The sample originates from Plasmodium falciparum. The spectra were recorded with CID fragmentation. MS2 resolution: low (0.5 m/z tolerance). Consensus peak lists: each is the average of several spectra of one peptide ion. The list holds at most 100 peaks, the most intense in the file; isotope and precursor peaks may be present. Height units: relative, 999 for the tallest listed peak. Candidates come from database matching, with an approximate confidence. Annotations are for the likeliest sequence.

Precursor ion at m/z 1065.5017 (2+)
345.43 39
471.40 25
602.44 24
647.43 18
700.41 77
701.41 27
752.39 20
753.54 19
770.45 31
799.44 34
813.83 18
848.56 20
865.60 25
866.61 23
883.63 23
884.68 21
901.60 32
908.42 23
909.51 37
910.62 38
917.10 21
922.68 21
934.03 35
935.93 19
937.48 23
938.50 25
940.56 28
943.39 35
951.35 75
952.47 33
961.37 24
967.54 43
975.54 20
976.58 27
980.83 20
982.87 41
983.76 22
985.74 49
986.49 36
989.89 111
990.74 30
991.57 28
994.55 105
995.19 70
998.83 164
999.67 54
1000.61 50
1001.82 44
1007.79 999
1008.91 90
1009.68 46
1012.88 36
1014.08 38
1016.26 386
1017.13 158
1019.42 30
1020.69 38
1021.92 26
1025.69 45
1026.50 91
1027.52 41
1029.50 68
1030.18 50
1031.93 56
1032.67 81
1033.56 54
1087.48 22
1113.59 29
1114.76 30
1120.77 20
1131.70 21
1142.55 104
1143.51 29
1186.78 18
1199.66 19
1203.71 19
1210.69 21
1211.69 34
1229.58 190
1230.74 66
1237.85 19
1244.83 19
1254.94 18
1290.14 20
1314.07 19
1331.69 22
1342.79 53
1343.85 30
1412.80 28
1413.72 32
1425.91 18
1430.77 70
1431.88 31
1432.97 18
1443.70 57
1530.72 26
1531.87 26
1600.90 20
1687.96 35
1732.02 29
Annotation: 700.41 -> y6, 799.44 -> y7, 1142.55 -> y10, 1229.58 -> y11, 1342.79 -> y12, 1443.70 -> y13, 1530.72 -> y14, 901.60 -> b9, 1203.71 -> b12, 1331.69 -> b13, 1430.77 -> b14, 602.44 -> y6-H3PO4, 701.41 -> y7-H3PO4, 909.51 -> y8-H2O, 1131.70 -> y11-H3PO4, 1244.83 -> y12-H3PO4, 770.45 -> b8-H2O, 883.63 -> b9-H2O, 1412.80 -> b14-H2O, 1413.72 -> b14-NH3, 1600.90 -> b16-H2O, 1687.96 -> b17-H3PO4, 1016.26 -> p-H3PO4++, 1143.51 -> y10 13C, 1230.74 -> y11 13C, 1343.85 -> y12 13C, 1431.88 -> b14 13C, 1531.87 -> y14 13C
Possible sequences:
- IPSTSNSTLSSQQVSTS[+79.9663]PTK [likely, 70%]
- IPSTSNSTLSSQQVS[+79.9663]TSPTK [unlikely, 10%]
- IPSTSNSTLSSQQVST[+79.9663]SPTK [unlikely, 10%]
Same sequence; the site is what is uncertain.